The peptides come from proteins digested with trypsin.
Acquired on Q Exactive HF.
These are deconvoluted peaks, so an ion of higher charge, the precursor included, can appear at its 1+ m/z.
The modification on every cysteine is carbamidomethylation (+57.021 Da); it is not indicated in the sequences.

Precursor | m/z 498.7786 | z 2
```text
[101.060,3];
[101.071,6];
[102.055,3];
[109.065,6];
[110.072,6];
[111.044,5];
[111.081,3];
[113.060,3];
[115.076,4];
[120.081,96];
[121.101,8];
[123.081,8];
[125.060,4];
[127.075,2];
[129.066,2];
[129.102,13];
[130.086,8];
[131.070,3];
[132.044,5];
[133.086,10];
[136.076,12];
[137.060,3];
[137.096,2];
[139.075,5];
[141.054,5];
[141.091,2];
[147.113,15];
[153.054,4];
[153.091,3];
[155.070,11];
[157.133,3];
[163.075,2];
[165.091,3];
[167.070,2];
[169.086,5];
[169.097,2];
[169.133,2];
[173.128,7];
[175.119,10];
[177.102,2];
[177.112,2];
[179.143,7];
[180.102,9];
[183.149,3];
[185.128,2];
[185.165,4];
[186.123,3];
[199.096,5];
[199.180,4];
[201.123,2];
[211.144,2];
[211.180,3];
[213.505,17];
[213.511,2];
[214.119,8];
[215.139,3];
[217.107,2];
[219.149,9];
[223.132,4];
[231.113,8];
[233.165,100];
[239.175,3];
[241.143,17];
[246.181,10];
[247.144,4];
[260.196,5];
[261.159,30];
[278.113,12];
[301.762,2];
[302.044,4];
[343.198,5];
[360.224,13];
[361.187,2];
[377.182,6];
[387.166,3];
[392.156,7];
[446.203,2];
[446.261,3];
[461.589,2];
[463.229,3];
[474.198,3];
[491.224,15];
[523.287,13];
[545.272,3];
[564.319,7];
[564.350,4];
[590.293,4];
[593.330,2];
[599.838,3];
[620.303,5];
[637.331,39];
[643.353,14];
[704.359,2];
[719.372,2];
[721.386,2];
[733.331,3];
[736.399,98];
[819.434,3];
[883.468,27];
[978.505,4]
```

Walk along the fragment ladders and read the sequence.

The precursor appears at m/z 498.7786 with charge 2+; its neutral mass is 995.543 Da.

y ions read from the C-terminal end; the starting point is water plus a proton (19.018):
y1 147.113: +128.095 = K
y2 246.181: +99.068 = V
y4 523.287: +277.106 = tentatively N + Y, order unknown
y6 736.399: +213.112 = tentatively G + R, or N + V, order unknown
y7 883.468: +147.069 = F
From: last y ion; to: whole peptide (MH+); difference: 113.08 = L/I

With a proton (1.007) as the starting point, the b ladder from the N-terminus reads:
b2 261.159: +260.152 = tentatively F + L/I, order unknown
b3 360.224: +99.065 = V
b5 637.331: +277.107 = tentatively N + Y, order unknown
What is left from the last b ion to MH+ less water: 341.21 = an unassigned stretch

The complement of y 523.287 lies 114.05 from b 360.224: N
The complement of y 523.287 lies 163.06 from b 637.331: Y
The complement of y 246.181 lies 114.05 from b 637.331: N

Calculated mass 995.544 Da; matched peptide LFVNYNVK. Caveat: nothing in these steps tells L from I.

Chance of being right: 0.99
Fragment matches:
147.113	y1
246.181	y2
523.287	y4
736.399	y6
883.468	y7
261.159	b2
360.224	b3
637.331	b5
129.102	y1-H2O
130.086	y1-NH3
343.198	y3-NH3
719.372	y6-NH3
620.303	b5-NH3
233.165	a2
186.123	internal VN-CO
214.119	internal VN
219.149	internal FV-CO
247.144	internal FV
278.113	internal NY
361.187	internal FVN
377.182	internal VNY
392.156	internal NYN
491.224	internal VNYN
120.081	imm. F
136.076	imm. Y